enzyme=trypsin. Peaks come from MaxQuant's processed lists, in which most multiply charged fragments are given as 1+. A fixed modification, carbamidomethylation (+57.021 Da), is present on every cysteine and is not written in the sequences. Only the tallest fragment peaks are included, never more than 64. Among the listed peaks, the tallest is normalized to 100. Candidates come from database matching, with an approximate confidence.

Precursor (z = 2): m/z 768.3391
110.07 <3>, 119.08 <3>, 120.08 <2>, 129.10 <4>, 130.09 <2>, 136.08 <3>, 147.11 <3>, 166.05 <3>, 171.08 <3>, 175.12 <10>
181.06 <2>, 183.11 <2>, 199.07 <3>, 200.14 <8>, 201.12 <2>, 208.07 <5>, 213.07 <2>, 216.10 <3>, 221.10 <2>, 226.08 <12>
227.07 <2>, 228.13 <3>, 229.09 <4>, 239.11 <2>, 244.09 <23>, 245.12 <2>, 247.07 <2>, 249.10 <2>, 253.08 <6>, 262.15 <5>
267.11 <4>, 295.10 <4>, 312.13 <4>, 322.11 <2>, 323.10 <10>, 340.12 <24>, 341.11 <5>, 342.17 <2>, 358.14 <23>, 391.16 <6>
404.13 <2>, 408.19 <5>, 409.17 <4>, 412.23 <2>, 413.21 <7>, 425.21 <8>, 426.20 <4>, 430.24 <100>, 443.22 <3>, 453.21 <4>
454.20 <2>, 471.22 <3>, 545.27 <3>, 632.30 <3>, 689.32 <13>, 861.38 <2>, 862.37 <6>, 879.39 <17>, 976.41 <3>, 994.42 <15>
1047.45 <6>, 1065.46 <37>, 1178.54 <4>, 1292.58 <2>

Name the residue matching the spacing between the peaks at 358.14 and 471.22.
Measured gap 113.08 versus residue mass 113.08: a match to leucine or isoleucine (L/I).

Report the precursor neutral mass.
Neutral mass = 2 × (m/z − 1.00728) = 1534.664 Da.

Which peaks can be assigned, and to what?
175.12 -> y1 +R, 262.15 -> y2 +S, 430.24 -> y4 +PA, 545.27 -> y5 +D, 632.30 -> y6 +S, 689.32 -> y7 +G, 879.39 -> y8 +W[Trp->Kynurenin], 994.42 -> y9 +D, 1065.46 -> y10 +A, 1178.54 -> y11 +I, 1292.58 -> y12 +N, 244.09 -> b2 +EN, 358.14 -> b3 +N, 471.22 -> b4 +I, 245.12 -> y2-NH3, 412.23 -> y4-H2O, 413.21 -> y4-NH3, 861.38 -> y8-H2O, 862.37 -> y8-NH3, 976.41 -> y9-H2O, 1047.45 -> y10-H2O, 226.08 -> b2-H2O, 227.07 -> b2-NH3, 340.12 -> b3-H2O, 341.11 -> b3-NH3, 453.21 -> b4-H2O, 216.10 -> a2, 443.22 -> a4, 200.14 -> internal NI-CO, 228.13 -> internal NI, 229.09 -> internal NN

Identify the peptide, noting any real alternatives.
ENNIADW[Trp->Kynurenin]GSDPASR (0.90)

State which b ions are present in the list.
b2, b3 and b4.

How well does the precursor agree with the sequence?
theoretical_mz=768.3397; error=-0.8 ppm.

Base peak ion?
m/z 430.24 = y4; the last 4 residues (PASR), charge 1+.